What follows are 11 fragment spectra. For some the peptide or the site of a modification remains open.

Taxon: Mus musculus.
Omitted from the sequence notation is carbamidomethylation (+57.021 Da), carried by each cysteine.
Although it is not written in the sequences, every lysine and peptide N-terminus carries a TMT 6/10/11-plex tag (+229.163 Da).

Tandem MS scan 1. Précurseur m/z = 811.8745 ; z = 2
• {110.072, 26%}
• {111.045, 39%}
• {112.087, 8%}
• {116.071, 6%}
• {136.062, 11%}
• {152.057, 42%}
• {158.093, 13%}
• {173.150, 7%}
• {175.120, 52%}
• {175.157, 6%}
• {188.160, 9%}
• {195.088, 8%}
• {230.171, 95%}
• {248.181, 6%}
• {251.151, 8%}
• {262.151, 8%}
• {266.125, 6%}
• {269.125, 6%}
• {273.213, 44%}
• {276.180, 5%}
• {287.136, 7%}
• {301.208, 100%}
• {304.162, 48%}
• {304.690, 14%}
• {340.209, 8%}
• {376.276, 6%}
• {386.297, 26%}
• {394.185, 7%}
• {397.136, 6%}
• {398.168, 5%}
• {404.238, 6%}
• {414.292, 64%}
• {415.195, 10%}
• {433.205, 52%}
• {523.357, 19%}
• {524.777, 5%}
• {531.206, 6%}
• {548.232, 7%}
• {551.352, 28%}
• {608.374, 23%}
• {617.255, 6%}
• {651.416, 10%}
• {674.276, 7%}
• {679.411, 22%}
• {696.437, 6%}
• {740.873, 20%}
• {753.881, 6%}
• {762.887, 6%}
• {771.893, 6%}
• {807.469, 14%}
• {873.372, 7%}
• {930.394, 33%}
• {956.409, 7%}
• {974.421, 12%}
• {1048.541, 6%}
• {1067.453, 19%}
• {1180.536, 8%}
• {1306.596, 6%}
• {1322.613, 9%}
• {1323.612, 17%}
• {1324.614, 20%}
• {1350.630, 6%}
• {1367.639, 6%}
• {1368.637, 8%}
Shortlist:
1. ALHGAQTS[+79.9663]DEER (95%)
Fragment assignments: 110.072 imm(H); 112.087 imm(R-NH3); 158.093 y1-NH3; 175.120 y1; 195.088 internal HG; 230.171 cleaved tag; 251.151 internal LH; 266.125 internal HGA; 273.213 a1; 287.136 y2-NH3; 301.208 b1; 304.162 y2; 386.297 a2; 394.185 internal HGAQ; 404.238 b6++; 414.292 b2; 415.195 y3-H2O; 433.205 y3; 523.357 a3; 531.206 y4-NH3; 548.232 y4; 551.352 b3; 608.374 b4; 617.255 y5-H3PO4; 651.416 a5; 679.411 b5; 762.887 precursor-H3PO4++; 807.469 b6; 974.421 y9-H3PO4

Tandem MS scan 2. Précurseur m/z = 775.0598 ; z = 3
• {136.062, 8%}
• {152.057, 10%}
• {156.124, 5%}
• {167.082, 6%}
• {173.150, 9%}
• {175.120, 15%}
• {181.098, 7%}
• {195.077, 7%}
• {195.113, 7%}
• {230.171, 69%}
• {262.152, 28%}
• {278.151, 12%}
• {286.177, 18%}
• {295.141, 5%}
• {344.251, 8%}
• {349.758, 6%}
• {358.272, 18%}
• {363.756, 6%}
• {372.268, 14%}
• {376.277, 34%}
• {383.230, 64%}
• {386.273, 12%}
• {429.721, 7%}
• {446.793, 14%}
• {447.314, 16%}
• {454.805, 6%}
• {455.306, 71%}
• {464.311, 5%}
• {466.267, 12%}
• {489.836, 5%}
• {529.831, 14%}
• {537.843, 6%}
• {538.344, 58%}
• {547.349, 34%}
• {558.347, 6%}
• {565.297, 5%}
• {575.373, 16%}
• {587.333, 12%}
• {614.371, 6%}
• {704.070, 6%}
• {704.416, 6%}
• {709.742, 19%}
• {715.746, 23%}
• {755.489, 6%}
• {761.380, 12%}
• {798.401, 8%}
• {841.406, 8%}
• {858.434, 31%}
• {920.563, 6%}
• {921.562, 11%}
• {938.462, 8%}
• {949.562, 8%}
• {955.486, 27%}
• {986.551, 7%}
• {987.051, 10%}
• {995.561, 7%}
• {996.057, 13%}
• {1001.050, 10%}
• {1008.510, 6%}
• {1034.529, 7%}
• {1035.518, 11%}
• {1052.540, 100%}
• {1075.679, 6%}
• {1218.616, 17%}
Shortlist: unassigned

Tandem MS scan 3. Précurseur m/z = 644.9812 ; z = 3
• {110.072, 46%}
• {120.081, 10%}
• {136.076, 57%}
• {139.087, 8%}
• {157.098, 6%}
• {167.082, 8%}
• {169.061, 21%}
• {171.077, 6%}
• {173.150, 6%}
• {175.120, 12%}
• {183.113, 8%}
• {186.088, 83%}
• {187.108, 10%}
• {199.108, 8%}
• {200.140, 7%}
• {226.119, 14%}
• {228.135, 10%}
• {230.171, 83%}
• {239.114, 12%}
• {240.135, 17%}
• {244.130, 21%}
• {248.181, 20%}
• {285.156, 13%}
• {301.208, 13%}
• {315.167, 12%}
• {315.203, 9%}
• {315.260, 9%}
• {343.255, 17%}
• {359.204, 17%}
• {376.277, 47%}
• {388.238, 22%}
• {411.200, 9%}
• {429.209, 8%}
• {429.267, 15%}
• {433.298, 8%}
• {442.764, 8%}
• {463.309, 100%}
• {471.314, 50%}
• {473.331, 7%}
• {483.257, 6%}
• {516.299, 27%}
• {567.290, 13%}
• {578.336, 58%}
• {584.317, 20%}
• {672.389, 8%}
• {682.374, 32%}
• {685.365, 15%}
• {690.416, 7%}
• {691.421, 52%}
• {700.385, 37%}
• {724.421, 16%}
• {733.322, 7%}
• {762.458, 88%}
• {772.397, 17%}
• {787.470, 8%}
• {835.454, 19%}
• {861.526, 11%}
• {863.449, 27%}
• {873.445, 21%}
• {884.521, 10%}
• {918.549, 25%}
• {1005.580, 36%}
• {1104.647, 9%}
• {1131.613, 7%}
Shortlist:
1. AQSPSYVTSTGVS[+79.9663]PSR (95%)
Fragment assignments: 136.076 imm(Y); 175.120 y1; 230.171 cleaved tag; 301.208 b1; 359.204 y3; 429.267 b2; 516.299 b3; 584.317 y6-H3PO4; 672.389 a5; 682.374 b5-H2O; 685.365 y7-H3PO4; 700.385 b5; 772.397 y8-H3PO4; 835.454 a6; 863.449 b6; 873.445 y9-H3PO4

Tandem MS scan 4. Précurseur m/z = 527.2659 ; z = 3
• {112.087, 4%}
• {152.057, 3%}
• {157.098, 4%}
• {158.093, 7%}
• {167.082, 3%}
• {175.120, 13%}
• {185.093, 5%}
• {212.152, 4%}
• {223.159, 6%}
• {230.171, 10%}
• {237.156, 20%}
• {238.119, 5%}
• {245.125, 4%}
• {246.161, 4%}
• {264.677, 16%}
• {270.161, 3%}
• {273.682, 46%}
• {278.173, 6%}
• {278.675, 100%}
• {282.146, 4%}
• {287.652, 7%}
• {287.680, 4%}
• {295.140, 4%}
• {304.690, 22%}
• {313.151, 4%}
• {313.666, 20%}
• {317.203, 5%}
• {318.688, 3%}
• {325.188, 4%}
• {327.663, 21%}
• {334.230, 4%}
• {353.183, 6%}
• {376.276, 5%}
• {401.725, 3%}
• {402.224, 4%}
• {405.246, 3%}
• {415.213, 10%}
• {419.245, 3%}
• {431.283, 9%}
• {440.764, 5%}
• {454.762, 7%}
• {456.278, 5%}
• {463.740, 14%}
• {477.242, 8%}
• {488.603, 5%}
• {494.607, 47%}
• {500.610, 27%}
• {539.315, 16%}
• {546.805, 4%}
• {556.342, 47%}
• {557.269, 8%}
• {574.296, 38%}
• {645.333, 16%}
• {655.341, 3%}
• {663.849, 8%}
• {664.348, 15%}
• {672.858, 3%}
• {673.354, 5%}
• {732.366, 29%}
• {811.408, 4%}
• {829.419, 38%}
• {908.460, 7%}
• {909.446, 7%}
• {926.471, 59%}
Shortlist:
1. SRT[+79.9663]PPSAPSQSR (99%)
Fragment assignments: 112.087 imm(R-NH3); 157.098 internal PS-CO; 158.093 y1-NH3; 167.082 internal PS-H2O; 175.120 y1; 185.093 internal PS; 230.171 cleaved tag; 237.156 b2++; 245.125 y2-NH3; 278.675 b3-H3PO4++; 282.146 internal PPS; 287.652 y5++; 295.140 internal PSQ-H2O; 313.151 internal PSQ; 317.203 b1; 327.663 b3++; 353.183 internal PPSA; 415.213 y8++; 419.245 b6-H3PO4++; 454.762 b7-H3PO4++; 456.278 b2-NH3; 463.740 y9++; 477.242 y4; 494.607 precursor-H3PO4+++; 546.805 b9-H3PO4++; 556.342 b3-H3PO4; 557.269 y5-NH3; 574.296 y5; 645.333 y6; 732.366 y7; 811.408 y8-H2O; 829.419 y8; 908.460 y9-H2O; 909.446 y9-NH3; 926.471 y9

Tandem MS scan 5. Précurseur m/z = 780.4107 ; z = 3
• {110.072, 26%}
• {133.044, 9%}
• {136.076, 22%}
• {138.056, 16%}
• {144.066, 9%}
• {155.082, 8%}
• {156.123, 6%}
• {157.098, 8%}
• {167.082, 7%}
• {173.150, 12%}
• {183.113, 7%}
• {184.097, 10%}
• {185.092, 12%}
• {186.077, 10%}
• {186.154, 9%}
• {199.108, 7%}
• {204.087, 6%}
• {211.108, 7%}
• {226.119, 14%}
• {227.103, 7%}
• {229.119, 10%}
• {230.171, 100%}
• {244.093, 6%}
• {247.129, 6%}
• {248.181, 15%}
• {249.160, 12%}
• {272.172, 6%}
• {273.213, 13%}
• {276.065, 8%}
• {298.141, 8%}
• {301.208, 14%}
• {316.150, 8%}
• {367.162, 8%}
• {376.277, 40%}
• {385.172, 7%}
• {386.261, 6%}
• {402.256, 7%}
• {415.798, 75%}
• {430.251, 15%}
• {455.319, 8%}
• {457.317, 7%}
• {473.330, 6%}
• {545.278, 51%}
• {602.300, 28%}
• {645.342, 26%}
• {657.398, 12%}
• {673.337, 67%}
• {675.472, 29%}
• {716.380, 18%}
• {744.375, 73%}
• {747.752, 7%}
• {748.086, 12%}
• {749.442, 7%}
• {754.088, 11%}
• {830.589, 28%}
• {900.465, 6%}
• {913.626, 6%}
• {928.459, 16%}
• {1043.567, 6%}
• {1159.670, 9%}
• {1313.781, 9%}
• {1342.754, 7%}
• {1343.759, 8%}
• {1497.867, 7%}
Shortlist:
1. AEDGAAPSPSSET[+79.9663]PKK (95%)
Fragment assignments: 157.098 internal PS-CO; 167.082 internal PS-H2O; 185.092 internal PS; 230.171 cleaved tag; 244.093 internal DGA; 273.213 a1; 301.208 b1; 376.277 y1; 402.256 a2; 415.798 y3++; 430.251 b2; 455.319 internal PK; 457.317 y4-H3PO4++; 545.278 b3; 602.300 b4; 645.342 a5; 657.398 y8-H3PO4++; 673.337 b5; 716.380 a6; 744.375 b6; 747.752 precursor-H3PO4+++; 748.086 precursor-H3PO4+++ M+1; 749.442 y10-H3PO4++; 830.589 y3; 900.465 a8; 913.626 y4-H3PO4; 928.459 b8; 1313.781 y8-H3PO4; 1497.867 y10-H3PO4

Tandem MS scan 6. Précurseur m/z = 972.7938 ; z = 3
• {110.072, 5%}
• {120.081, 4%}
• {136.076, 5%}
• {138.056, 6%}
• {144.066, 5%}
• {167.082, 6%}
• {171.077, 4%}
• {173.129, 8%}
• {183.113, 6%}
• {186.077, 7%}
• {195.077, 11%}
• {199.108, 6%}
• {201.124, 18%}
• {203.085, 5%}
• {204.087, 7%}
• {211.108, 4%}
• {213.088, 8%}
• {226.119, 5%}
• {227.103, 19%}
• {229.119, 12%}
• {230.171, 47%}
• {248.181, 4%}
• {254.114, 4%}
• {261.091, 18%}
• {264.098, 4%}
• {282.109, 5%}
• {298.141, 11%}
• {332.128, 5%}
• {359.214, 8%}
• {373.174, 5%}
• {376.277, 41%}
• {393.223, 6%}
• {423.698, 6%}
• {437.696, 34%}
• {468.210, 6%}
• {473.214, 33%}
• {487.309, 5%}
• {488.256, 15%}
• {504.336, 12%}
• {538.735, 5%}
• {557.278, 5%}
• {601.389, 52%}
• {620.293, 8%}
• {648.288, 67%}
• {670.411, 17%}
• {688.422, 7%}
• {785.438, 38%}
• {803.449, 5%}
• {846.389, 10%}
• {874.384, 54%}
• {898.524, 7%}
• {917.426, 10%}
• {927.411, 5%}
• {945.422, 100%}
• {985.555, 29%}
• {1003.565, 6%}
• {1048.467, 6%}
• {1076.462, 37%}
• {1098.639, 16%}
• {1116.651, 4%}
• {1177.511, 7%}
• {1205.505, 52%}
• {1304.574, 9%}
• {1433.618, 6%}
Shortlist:
1. EECPEAMEVETSVISIDS[+79.9663]PQK (95%)
Fragment assignments: 173.129 internal IS-CO; 183.113 internal IS-H2O; 199.108 internal PE-CO; 201.124 internal IS; 203.085 internal AM; 211.108 internal EV-H2O; 226.119 internal PQ; 227.103 internal PE; 229.119 internal EV; 230.171 cleaved tag; 261.091 internal ME; 298.141 internal PEA; 332.128 internal EAM; 359.214 b1; 376.277 y1; 393.223 y5-H3PO4++; 487.309 y2-NH3; 488.256 b2; 504.336 y2; 601.389 y3; 620.293 a3; 648.288 b3; 670.411 y4-H3PO4; 785.438 y5-H3PO4; 846.389 a5; 874.384 b5; 898.524 y6-H3PO4; 917.426 a6; 927.411 b6-H2O; 945.422 b6; 985.555 y7-H3PO4; 1048.467 a7; 1076.462 b7; 1098.639 y8-H3PO4; 1177.511 a8; 1205.505 b8; 1304.574 b9; 1433.618 b10

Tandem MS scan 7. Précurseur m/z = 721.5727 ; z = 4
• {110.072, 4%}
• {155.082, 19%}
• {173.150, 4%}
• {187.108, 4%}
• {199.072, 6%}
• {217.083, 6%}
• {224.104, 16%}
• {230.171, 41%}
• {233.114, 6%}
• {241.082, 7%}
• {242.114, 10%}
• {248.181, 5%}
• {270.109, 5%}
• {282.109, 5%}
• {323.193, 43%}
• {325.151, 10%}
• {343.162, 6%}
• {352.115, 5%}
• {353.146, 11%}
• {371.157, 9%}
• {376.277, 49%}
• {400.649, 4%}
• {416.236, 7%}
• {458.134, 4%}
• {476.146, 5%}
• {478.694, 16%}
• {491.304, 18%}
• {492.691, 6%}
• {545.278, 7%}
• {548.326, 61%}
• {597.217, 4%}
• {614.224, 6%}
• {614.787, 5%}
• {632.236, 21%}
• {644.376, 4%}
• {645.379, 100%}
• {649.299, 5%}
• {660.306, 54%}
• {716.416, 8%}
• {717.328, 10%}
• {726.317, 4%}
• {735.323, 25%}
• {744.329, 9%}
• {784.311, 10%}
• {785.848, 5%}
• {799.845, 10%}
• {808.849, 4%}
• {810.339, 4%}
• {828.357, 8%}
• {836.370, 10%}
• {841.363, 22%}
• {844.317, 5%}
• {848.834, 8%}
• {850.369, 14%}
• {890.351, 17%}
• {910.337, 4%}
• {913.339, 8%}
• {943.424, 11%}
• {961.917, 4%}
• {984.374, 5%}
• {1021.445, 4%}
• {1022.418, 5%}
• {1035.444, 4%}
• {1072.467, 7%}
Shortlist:
1. GEEDGPEERS[+79.9663]GDETPGSEAPGDK (95%)
Fragment assignments: 155.082 internal GP; 199.072 internal SE-H2O; 217.083 internal SE; 224.104 internal PGS-H2O; 230.171 cleaved tag; 242.114 internal PGS; 270.109 internal DGP; 323.193 y4++; 343.162 internal TPGS; 371.157 internal PGSE; 376.277 y1; 416.236 b2; 491.304 y2; 545.278 b3; 548.326 y3; 614.787 b9++; 645.379 y4; 649.299 b10-H3PO4++; 660.306 b4; 716.416 y5; 717.328 b5; 735.323 b12-H3PO4++; 784.311 b12++; 799.845 b13-H3PO4++; 828.357 y14++; 848.834 b13++; 850.369 b14-H3PO4++; 890.351 b14-H2O++; 943.424 b7; 961.917 y16-H2O++; 1035.444 y17++; 1072.467 b8

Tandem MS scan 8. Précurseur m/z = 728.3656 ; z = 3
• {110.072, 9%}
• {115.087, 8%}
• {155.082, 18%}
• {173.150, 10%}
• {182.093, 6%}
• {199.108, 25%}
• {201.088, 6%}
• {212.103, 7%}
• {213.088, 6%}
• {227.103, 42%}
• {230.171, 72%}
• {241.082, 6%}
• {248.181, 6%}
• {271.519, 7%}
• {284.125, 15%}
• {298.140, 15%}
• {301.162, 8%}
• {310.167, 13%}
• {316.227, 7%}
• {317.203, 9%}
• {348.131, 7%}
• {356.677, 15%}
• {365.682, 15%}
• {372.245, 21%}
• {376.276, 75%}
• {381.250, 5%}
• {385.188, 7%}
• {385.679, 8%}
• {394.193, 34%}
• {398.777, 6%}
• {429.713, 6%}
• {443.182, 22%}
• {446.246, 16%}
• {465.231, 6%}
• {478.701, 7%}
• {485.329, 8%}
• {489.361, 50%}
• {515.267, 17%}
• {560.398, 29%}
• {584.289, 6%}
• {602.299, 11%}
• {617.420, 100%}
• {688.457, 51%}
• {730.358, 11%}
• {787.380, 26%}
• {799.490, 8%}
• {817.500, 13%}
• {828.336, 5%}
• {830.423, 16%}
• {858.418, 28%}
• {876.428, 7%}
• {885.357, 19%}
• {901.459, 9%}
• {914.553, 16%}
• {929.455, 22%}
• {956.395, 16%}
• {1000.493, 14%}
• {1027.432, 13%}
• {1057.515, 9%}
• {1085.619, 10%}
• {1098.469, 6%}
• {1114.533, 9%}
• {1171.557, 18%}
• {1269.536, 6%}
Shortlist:
1. SES[+79.9663]SQGAAAGGGPEAGALK (75%)
2. SESS[+79.9663]QGAAAGGGPEAGALK (20%)
The site of the modification is ambiguous.
Fragment assignments (first sequence): 155.082 internal GP; 199.108 internal PE-CO; 201.088 internal EA; 212.103 internal GGP; 227.103 internal PE; 230.171 cleaved tag; 284.125 internal GPE; 298.140 internal PEA; 317.203 b1; 376.276 y1; 446.246 b2; 489.361 y2; 515.267 b3-H3PO4; 560.398 y3; 602.299 b4-H3PO4; 617.420 y4; 688.457 y5; 730.358 b5-H3PO4; 787.380 b6-H3PO4; 799.490 y6-H2O; 817.500 y6; 828.336 b5; 858.418 b7-H3PO4; 885.357 b6; 914.553 y7; 929.455 b8-H3PO4; 956.395 b7; 1000.493 b9-H3PO4; 1027.432 b8; 1057.515 b10-H3PO4; 1085.619 y10; 1098.469 b9; 1114.533 b11-H3PO4; 1171.557 b12-H3PO4; 1269.536 b12

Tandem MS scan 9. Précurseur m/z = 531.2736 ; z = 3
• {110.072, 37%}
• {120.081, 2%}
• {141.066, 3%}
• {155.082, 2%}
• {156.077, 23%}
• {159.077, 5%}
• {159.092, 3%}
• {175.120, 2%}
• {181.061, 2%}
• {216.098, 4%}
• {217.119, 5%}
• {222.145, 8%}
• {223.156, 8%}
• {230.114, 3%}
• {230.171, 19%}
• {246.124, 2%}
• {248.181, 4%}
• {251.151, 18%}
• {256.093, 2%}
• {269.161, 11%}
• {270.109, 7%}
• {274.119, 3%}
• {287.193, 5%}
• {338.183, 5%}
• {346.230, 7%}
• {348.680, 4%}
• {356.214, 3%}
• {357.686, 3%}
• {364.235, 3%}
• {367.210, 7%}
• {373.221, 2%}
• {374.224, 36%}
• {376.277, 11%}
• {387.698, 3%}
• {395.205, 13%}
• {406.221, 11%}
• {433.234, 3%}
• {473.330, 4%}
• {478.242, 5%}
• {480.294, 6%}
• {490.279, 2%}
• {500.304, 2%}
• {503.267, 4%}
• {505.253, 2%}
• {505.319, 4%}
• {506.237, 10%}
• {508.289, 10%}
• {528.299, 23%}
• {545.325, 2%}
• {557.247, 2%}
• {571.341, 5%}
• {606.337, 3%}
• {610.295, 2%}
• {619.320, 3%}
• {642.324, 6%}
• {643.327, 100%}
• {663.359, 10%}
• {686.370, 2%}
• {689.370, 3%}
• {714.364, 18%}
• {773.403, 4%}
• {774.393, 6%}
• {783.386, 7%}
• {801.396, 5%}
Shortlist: unidentified

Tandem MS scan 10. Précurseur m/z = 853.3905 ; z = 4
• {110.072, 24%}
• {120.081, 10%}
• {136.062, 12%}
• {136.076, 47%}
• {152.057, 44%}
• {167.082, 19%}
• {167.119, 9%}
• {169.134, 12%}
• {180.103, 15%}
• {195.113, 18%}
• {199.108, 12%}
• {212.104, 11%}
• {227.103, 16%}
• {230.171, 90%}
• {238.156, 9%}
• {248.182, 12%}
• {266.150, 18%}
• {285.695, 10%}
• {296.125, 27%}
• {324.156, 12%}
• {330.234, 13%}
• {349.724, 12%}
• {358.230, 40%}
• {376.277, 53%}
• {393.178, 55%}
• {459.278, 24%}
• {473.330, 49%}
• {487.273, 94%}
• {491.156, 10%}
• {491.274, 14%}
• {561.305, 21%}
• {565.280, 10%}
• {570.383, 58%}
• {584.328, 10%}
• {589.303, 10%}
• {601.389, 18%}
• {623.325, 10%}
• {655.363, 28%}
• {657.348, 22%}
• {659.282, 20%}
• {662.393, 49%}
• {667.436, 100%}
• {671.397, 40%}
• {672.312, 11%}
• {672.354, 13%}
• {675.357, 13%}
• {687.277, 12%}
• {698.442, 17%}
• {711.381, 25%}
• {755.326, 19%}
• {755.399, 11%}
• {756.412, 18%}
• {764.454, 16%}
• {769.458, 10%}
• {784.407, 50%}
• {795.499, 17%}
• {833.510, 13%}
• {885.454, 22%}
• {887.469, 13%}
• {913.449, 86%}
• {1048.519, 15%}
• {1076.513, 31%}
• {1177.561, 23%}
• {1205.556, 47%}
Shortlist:
1. QEPAEEYEPPES[+79.9663]PVPPARS[+79.9663]PS[+79.9663]PPPK (98%)
Fragment assignments: 136.076 imm(Y); 167.119 internal PP-CO; 195.113 internal PP; 199.108 internal EP-CO; 227.103 internal EP; 230.171 cleaved tag; 266.150 internal PPA; 285.695 y3++; 324.156 internal EPP; 330.234 a1; 358.230 b1; 376.277 y1; 459.278 a2; 473.330 y2; 487.273 b2; 491.156 internal PPES[+79.9663]; 570.383 y3; 584.328 b3; 655.363 b4; 667.436 y4; 687.277 internal PPES[+79.9663]PV; 711.381 y11-H3PO4++; 756.412 a5; 784.407 b5; 833.510 y6-H3PO4; 885.454 a6; 913.449 b6; 1048.519 a7; 1076.513 b7; 1177.561 a8; 1205.556 b8

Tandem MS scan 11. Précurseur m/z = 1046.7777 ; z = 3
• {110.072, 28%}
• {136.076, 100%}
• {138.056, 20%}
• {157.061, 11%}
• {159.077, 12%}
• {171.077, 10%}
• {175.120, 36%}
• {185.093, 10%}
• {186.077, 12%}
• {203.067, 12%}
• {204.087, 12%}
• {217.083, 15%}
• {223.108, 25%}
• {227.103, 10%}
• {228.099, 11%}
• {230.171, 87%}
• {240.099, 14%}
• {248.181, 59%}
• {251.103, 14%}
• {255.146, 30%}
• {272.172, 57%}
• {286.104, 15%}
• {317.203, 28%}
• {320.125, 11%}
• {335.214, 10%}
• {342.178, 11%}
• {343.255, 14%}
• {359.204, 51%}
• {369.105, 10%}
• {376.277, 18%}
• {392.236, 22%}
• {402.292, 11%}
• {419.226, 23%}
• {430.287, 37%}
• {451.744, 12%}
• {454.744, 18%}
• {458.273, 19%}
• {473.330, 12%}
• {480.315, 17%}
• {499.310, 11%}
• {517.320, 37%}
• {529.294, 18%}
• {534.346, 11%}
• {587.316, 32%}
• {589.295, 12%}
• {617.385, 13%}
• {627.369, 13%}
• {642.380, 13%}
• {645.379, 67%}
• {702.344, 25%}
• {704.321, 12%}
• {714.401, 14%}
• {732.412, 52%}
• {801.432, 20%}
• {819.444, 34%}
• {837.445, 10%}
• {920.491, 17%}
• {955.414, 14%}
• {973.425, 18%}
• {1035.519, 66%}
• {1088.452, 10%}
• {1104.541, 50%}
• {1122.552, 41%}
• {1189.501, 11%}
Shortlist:
1. SISQSSTDSYSSAASYTDSS[+79.9663]DDEVSPR (50%)
2. SISQSSTDSYSSAASYTDS[+79.9663]SDDEVSPR (45%)
The site of the modification is ambiguous.
Fragment assignments (first sequence): 136.076 imm(Y); 159.077 internal SA; 175.120 y1; 185.093 internal SP; 203.067 internal DS; 217.083 internal TD; 223.108 internal SY-CO; 230.171 cleaved tag; 251.103 internal SY; 255.146 y2-NH3; 272.172 y2; 317.203 b1; 342.178 y3-NH3; 359.204 y3; 402.292 a2; 430.287 b2; 458.273 y4; 499.310 b3-H2O; 517.320 b3; 587.316 y5; 617.385 a4; 627.369 b4-H2O; 645.379 b4; 702.344 y6; 714.401 b5-H2O; 732.412 b5; 801.432 b6-H2O; 819.444 b6; 920.491 b7; 973.425 y9-H3PO4; 1035.519 b8; 1088.452 y10-H3PO4; 1104.541 b9-H2O; 1122.552 b9; 1189.501 y11-H3PO4